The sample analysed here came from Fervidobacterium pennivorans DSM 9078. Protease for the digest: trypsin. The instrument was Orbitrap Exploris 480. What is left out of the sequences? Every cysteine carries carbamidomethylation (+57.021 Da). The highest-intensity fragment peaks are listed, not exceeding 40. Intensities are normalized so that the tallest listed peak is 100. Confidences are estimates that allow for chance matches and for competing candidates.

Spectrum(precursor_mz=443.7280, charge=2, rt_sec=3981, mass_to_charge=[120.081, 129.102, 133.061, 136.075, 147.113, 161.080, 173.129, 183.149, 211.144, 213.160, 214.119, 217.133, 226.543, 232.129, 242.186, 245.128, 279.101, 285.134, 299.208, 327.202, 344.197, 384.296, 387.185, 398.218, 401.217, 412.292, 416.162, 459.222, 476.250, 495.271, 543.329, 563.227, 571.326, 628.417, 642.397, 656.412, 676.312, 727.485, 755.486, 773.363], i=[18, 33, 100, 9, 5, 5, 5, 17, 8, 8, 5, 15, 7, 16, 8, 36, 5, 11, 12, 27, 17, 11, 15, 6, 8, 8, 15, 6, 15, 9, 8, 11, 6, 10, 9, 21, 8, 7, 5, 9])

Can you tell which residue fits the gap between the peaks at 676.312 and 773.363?
A difference of 97.051 is observed; it matches proline (P), residue mass 97.053.

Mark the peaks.
y(2) +ME at 279.101, y(3) +H at 416.162, y(4) +F at 563.227, y(5) +I at 676.312, y(6) +P at 773.363, y(6)++ at 387.185, b(2) +IP at 211.144, a(2) at 183.149, imm. F at 120.081

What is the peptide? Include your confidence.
{"IPIFHME": "very high, 99%"}